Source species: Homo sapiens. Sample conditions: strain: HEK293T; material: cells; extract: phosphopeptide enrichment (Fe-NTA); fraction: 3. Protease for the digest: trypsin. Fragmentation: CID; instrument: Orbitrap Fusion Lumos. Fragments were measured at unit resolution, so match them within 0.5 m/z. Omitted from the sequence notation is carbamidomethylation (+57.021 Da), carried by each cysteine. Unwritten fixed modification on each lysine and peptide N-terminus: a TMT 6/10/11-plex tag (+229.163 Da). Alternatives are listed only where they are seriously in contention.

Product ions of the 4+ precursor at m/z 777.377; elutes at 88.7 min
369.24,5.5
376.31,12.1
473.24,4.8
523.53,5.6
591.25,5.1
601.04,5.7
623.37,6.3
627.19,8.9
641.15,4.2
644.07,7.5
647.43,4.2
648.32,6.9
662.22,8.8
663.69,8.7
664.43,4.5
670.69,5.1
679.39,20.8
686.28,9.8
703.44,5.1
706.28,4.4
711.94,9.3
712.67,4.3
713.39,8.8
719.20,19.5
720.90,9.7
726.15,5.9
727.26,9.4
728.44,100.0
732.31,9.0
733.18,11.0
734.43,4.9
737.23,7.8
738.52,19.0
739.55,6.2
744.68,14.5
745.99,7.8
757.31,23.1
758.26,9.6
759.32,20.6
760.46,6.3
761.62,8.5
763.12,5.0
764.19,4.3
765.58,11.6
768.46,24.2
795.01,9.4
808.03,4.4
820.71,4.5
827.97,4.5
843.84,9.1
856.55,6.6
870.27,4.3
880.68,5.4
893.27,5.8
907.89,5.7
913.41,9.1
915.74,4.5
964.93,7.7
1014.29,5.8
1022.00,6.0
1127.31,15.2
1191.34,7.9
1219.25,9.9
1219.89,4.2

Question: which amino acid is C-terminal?
Arginine, symbol R.

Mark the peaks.
369.24: y3 +PPR, 627.19: y5 +EE, 726.15: y6 +V, 843.84: y15++, 907.89: y16++ +Q, 1022.00: y18++ +DL, 1127.31: y20++ +PI, 686.28: b4, 757.31: b5 +A, 759.32: y14-H3PO4++, 795.01: y15-H3PO4++, 758.26: b5 isotope

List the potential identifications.
IVEDAPPIDLQAEAQHAS(ph)GEVEEPPR - 0.99